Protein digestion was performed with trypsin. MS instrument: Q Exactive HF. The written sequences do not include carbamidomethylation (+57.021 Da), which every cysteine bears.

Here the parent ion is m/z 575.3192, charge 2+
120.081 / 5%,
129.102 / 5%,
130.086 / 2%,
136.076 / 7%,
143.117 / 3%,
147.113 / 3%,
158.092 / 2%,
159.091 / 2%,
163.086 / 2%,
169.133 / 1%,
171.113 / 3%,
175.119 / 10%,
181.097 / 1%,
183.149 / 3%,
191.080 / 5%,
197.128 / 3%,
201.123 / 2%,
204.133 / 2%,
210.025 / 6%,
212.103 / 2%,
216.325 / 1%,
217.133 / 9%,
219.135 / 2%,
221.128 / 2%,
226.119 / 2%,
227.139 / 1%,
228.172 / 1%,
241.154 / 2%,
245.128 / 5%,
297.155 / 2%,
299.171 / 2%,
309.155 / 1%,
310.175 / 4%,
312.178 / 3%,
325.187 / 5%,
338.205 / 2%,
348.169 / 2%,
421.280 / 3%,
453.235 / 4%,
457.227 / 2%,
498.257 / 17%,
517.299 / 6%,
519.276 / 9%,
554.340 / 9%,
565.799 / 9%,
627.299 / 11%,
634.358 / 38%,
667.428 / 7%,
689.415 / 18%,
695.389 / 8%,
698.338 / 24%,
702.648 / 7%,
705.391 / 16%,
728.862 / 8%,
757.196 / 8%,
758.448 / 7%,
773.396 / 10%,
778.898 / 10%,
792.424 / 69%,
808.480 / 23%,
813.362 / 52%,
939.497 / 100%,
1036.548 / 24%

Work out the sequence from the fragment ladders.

At charge 2+, a precursor m/z of 575.3192 gives a neutral mass of 1148.624 Da.

Take water plus a proton (19.018) as the start and read the y series from the C-terminus:
y1 147.113: +128.095 = K
y2 310.175: +163.062 = Y
y(n) 634.358: +324.183 = a gap (residues unknown)
y(n) 705.391: +71.033 = A
y(n) 792.424: +87.033 = S
y(n) 939.497: +147.073 = F
y(n) 1036.548: +97.051 = P
Last y -> MH+ (whole peptide): 113.08 = L/I

Reading, N- to C-terminus: LPFSA[324.183]YK (unresolved stretches are given as masses). Leu and Ile weigh the same, so both are written L.

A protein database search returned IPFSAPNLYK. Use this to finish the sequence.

The gap of 324.183 is PNL, calculated 324.180.
The whole peptide comes to 1148.623 Da, against 1148.624 measured.

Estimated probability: 99%
Peak identities: 147.113 is y1 +K | 310.175 is y2 +Y | 634.358 is y5 +PNL | 705.391 is y6 +A | 792.424 is y7 +S | 939.497 is y8 +F | 1036.548 is y9 +P | 129.102 is y1-H2O | 130.086 is y1-NH3 | 183.149 is a2 | 212.103 is int PN | 217.133 is int PF-CO | 245.128 is int PF | 325.187 is int PNL | 120.081 is immonium F | 136.076 is immonium Y